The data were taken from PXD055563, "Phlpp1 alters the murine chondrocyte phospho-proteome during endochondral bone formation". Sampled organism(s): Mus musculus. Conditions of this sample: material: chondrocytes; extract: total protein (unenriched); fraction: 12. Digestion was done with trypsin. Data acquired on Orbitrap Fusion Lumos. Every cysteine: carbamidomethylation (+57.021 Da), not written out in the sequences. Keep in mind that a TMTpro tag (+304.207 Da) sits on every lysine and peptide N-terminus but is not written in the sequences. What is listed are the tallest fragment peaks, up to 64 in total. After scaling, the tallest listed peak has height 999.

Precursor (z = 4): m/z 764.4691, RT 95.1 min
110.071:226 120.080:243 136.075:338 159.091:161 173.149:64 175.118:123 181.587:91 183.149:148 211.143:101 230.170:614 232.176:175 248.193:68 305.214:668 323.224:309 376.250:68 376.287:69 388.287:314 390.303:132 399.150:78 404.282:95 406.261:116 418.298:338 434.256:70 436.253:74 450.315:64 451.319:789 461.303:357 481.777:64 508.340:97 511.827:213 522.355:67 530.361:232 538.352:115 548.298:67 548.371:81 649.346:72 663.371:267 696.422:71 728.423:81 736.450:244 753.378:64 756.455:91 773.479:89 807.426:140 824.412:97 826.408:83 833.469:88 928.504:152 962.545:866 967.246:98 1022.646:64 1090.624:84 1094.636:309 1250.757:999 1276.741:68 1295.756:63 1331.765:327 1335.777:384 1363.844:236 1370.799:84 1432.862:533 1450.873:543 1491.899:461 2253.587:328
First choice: IKGDLDISIPKPEGDLK (firm)
PTMs: only the fixed ones
Calculated monoisotopic mass: 3053.8483 Da
Share of listed intensity explained: 51%
Backbone bonds with an ion: 9 of 16
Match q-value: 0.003
Taxon: Mus musculus
Order taken from the database: K2-D4, L5-D6, P10-K11, P12-E13, G14-L16
Peak identities:
110.071 226 ?
120.080 243 ?
136.075 338 ?
159.091 161 ?
173.149 64 ?
175.118 123 ?
181.587 91 ?
183.149 148 internal IP-CO
211.143 101 internal IP
230.170 614 ?
232.176 175 ?
248.193 68 ?
305.214 668 whole tag
323.224 309 ?
376.250 68 ?
376.287 69 ?
388.287 314 ?
390.303 132 a(1)
399.150 78 internal PEGD
404.282 95 ?
406.261 116 ?
418.298 338 b(1)
434.256 70 ?
436.253 74 ?
450.315 64 ?
451.319 789 y(1)
461.303 357 ?
481.777 64 y(6)++
508.340 97 ?
511.827 213 b(4)++
522.355 67 ?
530.361 232 internal PK
538.352 115 ?
548.298 67 ?
548.371 81 ?
649.346 72 ?
663.371 267 ?
696.422 71 ?
728.423 81 ?
736.450 244 y(4)
753.378 64 ?
756.455 91 internal PKPE
773.479 89 b(9)-H2O++
807.426 140 ?
824.412 97 ?
826.408 83 ?
833.469 88 ?
928.504 152 internal PKPEGD
962.545 866 y(6)
967.246 98 ?
1022.646 64 b(4)
1090.624 84 ?
1094.636 309 ?
1250.757 999 b(6)
1276.741 68 ?
1295.756 63 ?
1331.765 327 ?
1335.777 384 ?
1363.844 236 b(7)
1370.799 84 ?
1432.862 533 b(8)-H2O
1450.873 543 b(8)
1491.899 461 y(8)
2253.587 328 ?